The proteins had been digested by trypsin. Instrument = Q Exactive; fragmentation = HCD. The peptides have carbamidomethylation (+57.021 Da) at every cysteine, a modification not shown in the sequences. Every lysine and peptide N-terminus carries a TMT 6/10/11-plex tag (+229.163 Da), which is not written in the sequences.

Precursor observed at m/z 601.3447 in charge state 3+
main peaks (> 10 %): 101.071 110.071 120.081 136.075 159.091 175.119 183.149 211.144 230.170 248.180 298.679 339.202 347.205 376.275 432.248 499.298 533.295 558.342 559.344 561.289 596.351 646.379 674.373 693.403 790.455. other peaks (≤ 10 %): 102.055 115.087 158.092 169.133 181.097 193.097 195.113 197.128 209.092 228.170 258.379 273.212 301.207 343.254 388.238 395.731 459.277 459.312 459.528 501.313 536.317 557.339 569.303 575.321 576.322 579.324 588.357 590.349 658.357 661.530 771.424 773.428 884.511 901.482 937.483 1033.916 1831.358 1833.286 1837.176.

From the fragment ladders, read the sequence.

The precursor ion at m/z 601.3447 carries charge 3+, so its neutral mass is 1801.012 Da.

y fragments, read from the C-terminus, starting with one water and one proton (19.018):
y1 175.119: +156.101 = R
y? 499.298: +324.179 = an unassigned stretch
y? 596.351: +97.053 = P
y? 693.403: +97.052 = P
y? 790.455: +97.052 = P
Whole peptide (MH+) minus the last y ion: 1011.56 = an unassigned stretch

b series | from N-terminus | start H+ (1.007):
b1 301.207: +300.200 = A with the terminal +229.16
b2 432.248: +131.041 = M
b3 561.289: +129.041 = E
b4 674.373: +113.084 = L/I
b5 771.424: +97.051 = P
b6 884.511: +113.087 = L/I

Joining the ladders at b 884.511 and y 790.455: 128.06 = Q

Sequence with mass gaps: AMELPLQPPP<gap 324.179>R. L = Leu or Ile.

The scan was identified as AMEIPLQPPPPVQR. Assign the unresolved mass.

- PVQ: calculated 324.180, observed 324.179
Calculated mass 1801.012 Da; observed 1801.012 Da.

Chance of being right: 99%
Fragment matches:
* 101.071 = Q immonium
* 102.055 = E immonium
* 158.092 = y1-NH3+
* 169.133 = int PV-CO
* 175.119 = y1+
* 183.149 = int IP-CO
* 195.113 = int PP
* 197.128 = int PV
* 211.144 = int IP
* 230.170 = tag ion
* 273.212 = a1+
* 298.679 = y5++
* 301.207 = b1+
* 339.202 = int PLQ
* 347.205 = y6++
* 395.731 = y7++
* 432.248 = b2+
* 499.298 = y4+
* 533.295 = a3+
* 561.289 = b3+
* 579.324 = y5-NH3+
* 596.351 = y5+
* 646.379 = a4+
* 674.373 = b4+
* 693.403 = y6+
* 771.424 = b5+
* 773.428 = y7-NH3+
* 790.455 = y7+
* 884.511 = b6+
* 901.482 = y8-NH3+